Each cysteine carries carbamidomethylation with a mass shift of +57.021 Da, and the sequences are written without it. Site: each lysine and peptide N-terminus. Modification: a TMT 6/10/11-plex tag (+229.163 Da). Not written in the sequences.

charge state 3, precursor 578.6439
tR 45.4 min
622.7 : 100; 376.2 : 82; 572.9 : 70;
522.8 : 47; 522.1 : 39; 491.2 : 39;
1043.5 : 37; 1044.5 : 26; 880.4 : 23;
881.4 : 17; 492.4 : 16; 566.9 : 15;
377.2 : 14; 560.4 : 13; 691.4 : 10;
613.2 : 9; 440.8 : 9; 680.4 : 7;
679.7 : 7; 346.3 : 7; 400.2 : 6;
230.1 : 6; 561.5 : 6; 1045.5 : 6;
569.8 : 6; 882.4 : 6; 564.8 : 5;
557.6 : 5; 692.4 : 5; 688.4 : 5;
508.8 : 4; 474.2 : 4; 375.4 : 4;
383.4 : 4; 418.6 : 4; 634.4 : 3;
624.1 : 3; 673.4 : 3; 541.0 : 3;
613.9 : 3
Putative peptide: GISFMDYLSDK (confidence 0.99)
Formula: C73[13C]8H126N14[15N]2O23S; Calculated monoisotopic mass: 1732.9112 Da; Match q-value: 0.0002; From protein: Bridge-like lipid transfer protein family member 3B (BLTP3B, A0JNW5); Position in protein: 960-970; Species: Homo sapiens
What each peak is: 346.3: y4++ | 376.2: y1 | 377.2: y1 M+1 | 400.2: b2 | 440.8: b6++ | 474.2: y2-NH3 | 491.2: y2 | 492.4: y2 M+1 | 522.1: b7++ | 560.4: y3-H2O | 561.5: y3-H2O M+1 | 569.8: b8-H2O++ | 572.9: precursor-H2O+++ | 613.2: b9-H2O++ | 622.7: b9++ | 634.4: b4 | 673.4: y4-H2O | 691.4: y4 | 692.4: y4 M+1 | 880.4: b6 | 1043.5: b7 | 1044.5: b7 M+1

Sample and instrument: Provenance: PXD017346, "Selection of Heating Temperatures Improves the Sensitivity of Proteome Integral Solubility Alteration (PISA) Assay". Biological source: Homo sapiens. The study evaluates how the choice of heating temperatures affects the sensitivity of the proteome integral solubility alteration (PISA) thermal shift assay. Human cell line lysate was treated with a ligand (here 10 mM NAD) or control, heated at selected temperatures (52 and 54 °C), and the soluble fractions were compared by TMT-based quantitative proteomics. The sample: material: cell line lysate. Cleaved with trypsin. Measured on Orbitrap Fusion (CID). Fragment m/z values are accurate only to about 0.5.